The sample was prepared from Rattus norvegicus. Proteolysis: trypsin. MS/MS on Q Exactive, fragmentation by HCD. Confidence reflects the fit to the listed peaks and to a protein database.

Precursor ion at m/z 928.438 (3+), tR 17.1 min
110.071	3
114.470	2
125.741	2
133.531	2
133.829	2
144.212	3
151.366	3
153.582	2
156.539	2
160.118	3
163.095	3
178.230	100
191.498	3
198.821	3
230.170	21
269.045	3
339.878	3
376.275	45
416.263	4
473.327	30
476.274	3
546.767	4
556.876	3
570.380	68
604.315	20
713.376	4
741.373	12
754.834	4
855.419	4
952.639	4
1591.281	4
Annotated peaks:
110.071,imm. H
230.170,whole tag
376.275,y1
473.327,y2
570.380,y3
604.315,b4
713.376,a5
741.373,b5
855.419,b6
Candidates, best first:
1) (+229.16)-ASSEHNGPM(+15.99)DGQNGAESSPDPPK(+229.16) (highly likely, 90%)
Modified residues: a TMT 6/10/11-plex tag on the N-terminus, oxidation on M9 and a TMT 6/10/11-plex tag on K23
Theoretical neutral mass: 2782.2870 Da
Explained intensity: 56%
Bonds covered: 6 of 22
Source protein: Heat shock 70 kDa protein 4L (Hspa4l, F7F2F3)
Taxon: Rattus norvegicus
Measured neutral mass: 2782.292 Da